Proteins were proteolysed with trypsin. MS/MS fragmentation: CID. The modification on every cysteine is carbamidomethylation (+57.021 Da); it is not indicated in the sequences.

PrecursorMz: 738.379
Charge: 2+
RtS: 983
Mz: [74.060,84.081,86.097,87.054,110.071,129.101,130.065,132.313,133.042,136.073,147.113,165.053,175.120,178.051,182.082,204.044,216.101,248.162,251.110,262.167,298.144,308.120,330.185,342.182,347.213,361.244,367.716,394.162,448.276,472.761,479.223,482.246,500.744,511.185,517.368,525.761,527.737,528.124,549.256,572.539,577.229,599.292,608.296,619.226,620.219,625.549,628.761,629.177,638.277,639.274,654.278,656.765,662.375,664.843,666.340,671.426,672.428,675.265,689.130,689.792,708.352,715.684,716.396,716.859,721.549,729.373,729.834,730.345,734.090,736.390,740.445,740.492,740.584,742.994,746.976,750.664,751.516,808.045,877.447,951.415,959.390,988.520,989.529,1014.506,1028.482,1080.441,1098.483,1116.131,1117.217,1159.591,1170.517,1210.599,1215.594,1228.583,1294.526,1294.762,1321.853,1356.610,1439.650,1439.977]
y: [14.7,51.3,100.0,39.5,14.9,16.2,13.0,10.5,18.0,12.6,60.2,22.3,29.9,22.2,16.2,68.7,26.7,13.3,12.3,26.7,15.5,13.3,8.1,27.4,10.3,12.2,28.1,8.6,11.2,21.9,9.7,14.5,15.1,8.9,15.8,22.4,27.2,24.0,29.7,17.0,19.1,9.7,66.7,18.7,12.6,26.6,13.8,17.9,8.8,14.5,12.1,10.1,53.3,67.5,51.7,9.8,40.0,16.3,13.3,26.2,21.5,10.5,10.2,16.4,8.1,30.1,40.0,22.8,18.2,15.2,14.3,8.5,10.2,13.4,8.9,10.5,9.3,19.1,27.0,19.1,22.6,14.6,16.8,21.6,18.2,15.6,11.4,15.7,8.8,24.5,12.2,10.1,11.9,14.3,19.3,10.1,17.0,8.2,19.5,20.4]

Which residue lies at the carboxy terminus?
Residue: lysine (K).

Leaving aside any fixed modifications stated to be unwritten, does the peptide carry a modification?
No modifications to list.

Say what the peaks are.
immonium T (74.060), immonium K-NH3 (84.081), immonium L/I (86.097), immonium N (87.054), immonium H (110.071), y1-H2O+ (129.101), y1+ (147.113), y2+ (248.162), y3+ (361.244), y4+ (448.276), b11-H2O++ (549.256), b6+ (599.292), y12++ (608.296), y13++ (664.843), parent-H2O++ (729.373), y8+ (877.447), y9+ (1014.506), b10+ (1028.482), b11-NH3+ (1098.483), b12-H2O+ (1210.599), y12+ (1215.594), b12+ (1228.583)

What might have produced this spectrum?
FLGGSHDNSISLTK
Confidence: 0.99
Other contenders: -

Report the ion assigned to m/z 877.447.
That peak, m/z 877.447, is y8+: the last 8 residues (DNSISLTK), charge 1+.

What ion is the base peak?
m/z 86.097 is assigned as immonium L/I, that is, the immonium ion of leucine or isoleucine.

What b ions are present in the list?
b6, b10 and b12.